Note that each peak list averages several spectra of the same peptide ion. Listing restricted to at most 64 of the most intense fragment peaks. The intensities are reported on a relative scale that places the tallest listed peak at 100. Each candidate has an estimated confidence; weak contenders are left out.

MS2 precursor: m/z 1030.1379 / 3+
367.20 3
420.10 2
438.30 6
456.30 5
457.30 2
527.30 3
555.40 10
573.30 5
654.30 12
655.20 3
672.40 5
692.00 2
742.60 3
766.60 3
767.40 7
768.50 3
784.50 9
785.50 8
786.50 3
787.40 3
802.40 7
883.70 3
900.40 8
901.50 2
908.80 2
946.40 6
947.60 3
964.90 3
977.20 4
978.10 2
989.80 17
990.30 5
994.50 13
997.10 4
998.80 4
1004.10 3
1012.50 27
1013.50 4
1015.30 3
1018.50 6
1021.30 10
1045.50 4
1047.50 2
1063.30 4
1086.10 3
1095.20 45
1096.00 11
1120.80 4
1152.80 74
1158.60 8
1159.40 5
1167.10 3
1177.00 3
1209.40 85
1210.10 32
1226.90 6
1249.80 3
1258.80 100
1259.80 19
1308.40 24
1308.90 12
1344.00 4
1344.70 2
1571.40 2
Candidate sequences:
1. EDGTAVVIDFPQM(+15.99)VSTSHPDAQFYFDR 99%
Modifications: oxidation on M13; Molecular formula: C137H198N34O46S; Theoretical neutral mass: 3087.3920 Da; Bond coverage: 10 of 26; Protein: Serine/threonine-protein kinase rio2 (rio2, Q9P7W5); Organism: Schizosaccharomyces pombe; Order taken from the database: E1-A5, P11-T16, S17-H18, P19-D20, Q22-R27
Peak identities:
367.20 3 "n/a"
420.10 2 "n/a"
438.30 6 "y6 2+"
456.30 5 "n/a"
457.30 2 "n/a"
527.30 3 "n/a"
555.40 10 "b6-H2O"
573.30 5 "b6"
654.30 12 "b7-H2O"
655.20 3 "b7-H2O 13C"
672.40 5 "b7"
692.00 2 "y11 2+"
742.60 3 "n/a"
766.60 3 "n/a"
767.40 7 "b8-H2O"
768.50 3 "b8-H2O 13C"
784.50 9 "n/a"
785.50 8 "n/a"
786.50 3 "n/a"
787.40 3 "n/a"
802.40 7 "n/a"
883.70 3 "n/a"
900.40 8 "b9"
901.50 2 "b9 13C"
908.80 2 "n/a"
946.40 6 "y7"
947.60 3 "y7 13C"
964.90 3 "n/a"
977.20 4 "n/a"
978.10 2 "n/a"
989.80 17 "n/a"
990.30 5 "n/a"
994.50 13 "n/a"
997.10 4 "n/a"
998.80 4 "n/a"
1004.10 3 "n/a"
1012.50 27 "y17-H2O 2+"
1013.50 4 "n/a"
1015.30 3 "n/a"
1018.50 6 "n/a"
1021.30 10 "y17 2+"
1045.50 4 "n/a"
1047.50 2 "b10"
1063.30 4 "n/a"
1086.10 3 "n/a"
1095.20 45 "y18 2+"
1096.00 11 "n/a"
1120.80 4 "n/a"
1152.80 74 "y19 2+"
1158.60 8 "y9"
1159.40 5 "y9 13C"
1167.10 3 "n/a"
1177.00 3 "n/a"
1209.40 85 "y20 2+"
1210.10 32 "n/a"
1226.90 6 "n/a"
1249.80 3 "n/a"
1258.80 100 "y21 2+"
1259.80 19 "n/a"
1308.40 24 "y22 2+"
1308.90 12 "n/a"
1344.00 4 "n/a"
1344.70 2 "n/a"
1571.40 2 "n/a"

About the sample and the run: Source species: Schizosaccharomyces pombe. Fragmented using CID. The fragment scans are low resolution (about ±0.5 m/z).